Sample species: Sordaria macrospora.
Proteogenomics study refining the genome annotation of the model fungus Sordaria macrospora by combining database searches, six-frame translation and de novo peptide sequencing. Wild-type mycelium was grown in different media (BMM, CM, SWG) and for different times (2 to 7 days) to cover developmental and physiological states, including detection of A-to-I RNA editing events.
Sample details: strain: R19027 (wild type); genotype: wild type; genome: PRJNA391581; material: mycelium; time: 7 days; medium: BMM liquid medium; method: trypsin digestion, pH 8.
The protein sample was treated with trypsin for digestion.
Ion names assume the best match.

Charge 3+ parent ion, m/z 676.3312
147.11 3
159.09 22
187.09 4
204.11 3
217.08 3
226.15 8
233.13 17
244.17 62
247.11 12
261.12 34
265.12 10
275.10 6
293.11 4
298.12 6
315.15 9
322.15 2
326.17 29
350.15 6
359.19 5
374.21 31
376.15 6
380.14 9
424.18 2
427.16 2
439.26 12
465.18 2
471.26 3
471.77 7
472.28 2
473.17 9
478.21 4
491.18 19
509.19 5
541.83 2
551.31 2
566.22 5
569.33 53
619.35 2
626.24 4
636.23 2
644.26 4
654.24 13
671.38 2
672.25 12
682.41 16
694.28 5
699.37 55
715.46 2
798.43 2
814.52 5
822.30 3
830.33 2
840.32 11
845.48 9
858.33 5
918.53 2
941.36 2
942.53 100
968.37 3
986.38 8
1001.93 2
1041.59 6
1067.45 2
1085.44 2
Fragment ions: 147.11 -> y1; 244.17 -> y2; 359.19 -> y3; 472.28 -> y4; 569.33 -> y5; 682.41 -> y6; 845.48 -> y7; 942.53 -> y8; 471.77 -> y8^2; 1041.59 -> y9; 293.11 -> b2; 509.19 -> b4; 672.25 -> b5; 858.33 -> b6; 986.38 -> b7; 226.15 -> y2-H2O; 551.31 -> y5-H2O; 275.10 -> b2-H2O; 376.15 -> b3-H2O; 491.18 -> b4-H2O; 654.24 -> b5-H2O; 840.32 -> b6-H2O; 968.37 -> b7-H2O; 1067.45 -> b8-H2O; 265.12 -> a2; 644.26 -> a5; 217.08 -> int TD; 233.13 -> int PY-CO; 261.12 -> int PY; 315.15 -> int WQ; 322.15 -> int YW-CO; 326.17 -> int PLD; 350.15 -> int YW; 374.21 -> int PYL; 380.14 -> int YTD; 439.26 -> int LPLD; 465.18 -> int DYW; 471.26 -> int PYLP; 478.21 -> int YWQ; 566.22 -> int TDYW; 699.37 -> int PYLPLD; 159.09 -> immonium W
Proposed peptide: EYTDYWQVPYLPLDPK 0.99
Formula: C98H135N19O28
Calculated mass: 2025.9724 Da
Intensity explained: 89%
Bonds covered: 13 of 15
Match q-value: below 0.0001
Protein: 2-isopropylmalate synthase (SMACR_05453, A0A8S8ZLV2)
Residues: 361-376
Observed mass: 2025.972 Da